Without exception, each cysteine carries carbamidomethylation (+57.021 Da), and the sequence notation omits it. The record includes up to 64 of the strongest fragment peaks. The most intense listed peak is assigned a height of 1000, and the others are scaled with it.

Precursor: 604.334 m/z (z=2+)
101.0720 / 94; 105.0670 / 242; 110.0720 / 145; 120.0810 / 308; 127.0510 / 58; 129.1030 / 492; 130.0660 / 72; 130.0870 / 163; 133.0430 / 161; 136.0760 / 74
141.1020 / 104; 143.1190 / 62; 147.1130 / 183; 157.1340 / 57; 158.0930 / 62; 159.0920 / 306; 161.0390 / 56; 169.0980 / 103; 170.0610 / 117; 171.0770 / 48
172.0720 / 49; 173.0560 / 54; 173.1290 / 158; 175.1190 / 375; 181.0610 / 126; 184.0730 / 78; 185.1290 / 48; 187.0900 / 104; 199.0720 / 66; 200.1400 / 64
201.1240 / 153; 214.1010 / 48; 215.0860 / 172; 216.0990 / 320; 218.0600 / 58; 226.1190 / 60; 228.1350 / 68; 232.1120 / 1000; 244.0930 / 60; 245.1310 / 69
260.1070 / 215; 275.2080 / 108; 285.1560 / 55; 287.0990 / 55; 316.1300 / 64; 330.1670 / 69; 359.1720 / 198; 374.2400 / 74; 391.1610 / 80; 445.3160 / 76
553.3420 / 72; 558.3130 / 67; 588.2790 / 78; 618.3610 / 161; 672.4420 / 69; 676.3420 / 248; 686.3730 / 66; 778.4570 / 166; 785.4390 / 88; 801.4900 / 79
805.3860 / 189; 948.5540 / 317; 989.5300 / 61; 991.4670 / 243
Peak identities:
147.1130  y1+
275.2080  y2+
445.3160  y4+
672.4420  y6+
801.4900  y7+
948.5540  y8+
260.1070  b2+
129.1030  y1-H2O+
130.0870  y1-NH3+
133.0430  a1+
232.1120  a2+
285.1560  internal NLG
391.1610  internal FEN
120.0810  immonium F
Call: CVFENLGLKK - 90%
Modified residues: only the fixed ones
Chemical formula: C54H90N14O15S
Theoretical neutral mass: 1206.6431 Da
Explained intensity: 37%
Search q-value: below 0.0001
From protein: NADH-ubiquinone oxidoreductase 20.8 kDa subunit (B1O14.280, P21976)
Measured neutral mass: 1206.653 Da

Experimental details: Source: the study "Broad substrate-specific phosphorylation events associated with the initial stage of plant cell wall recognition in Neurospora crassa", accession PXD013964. Species sampled: Neurospora crassa. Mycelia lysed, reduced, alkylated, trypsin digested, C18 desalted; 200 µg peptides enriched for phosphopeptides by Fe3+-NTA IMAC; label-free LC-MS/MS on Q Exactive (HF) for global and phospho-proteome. Sample details: strain: FGSC 2489; genotype: wild type; medium: Vogel's salts, pre-grown on 2% sucrose; treatment: D-xylose; dose: 2 mM; time: 2 minute. Proteins were proteolysed with trypsin.